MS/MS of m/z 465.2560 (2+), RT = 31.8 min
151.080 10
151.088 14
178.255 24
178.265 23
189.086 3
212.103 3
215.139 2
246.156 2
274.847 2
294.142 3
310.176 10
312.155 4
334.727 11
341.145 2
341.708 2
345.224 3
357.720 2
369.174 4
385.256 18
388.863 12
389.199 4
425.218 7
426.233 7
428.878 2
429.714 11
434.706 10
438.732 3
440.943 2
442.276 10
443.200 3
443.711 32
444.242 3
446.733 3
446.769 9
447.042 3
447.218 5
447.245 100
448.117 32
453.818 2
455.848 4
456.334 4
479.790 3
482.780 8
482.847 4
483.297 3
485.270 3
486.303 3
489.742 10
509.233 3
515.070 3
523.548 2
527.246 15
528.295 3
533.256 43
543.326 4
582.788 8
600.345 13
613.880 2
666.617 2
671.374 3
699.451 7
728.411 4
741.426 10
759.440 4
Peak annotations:
  189.086 b2
  246.156 y2
  345.224 y3
  442.276 y4
  741.426 y7
Possible peptides:
- STADLPVAR, probable
Modifications: none
Chemical formula: C39H68N12O14
Calculated mass: 928.4978 Da
Share of listed intensity explained: 5%
Backbone bonds with an ion: 4 of 8
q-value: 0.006
Source protein: A-kinase anchor protein 14 (AKAP14, Q86UN6)
Position in protein: 122-130
Species: Homo sapiens
Observed mass: 928.497 Da
Residues the ladder does not order: S1-T2, A3-L5, A8-R9

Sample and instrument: The sample was sourced from Homo sapiens. Sample conditions: material: brain tumor tissue; clinical group: medulloblastoma; extract: HLA class I immunoprecipitation (W6/32). Protease: none. Instrument used: Orbitrap Fusion Lumos. Fragmentation used: CID.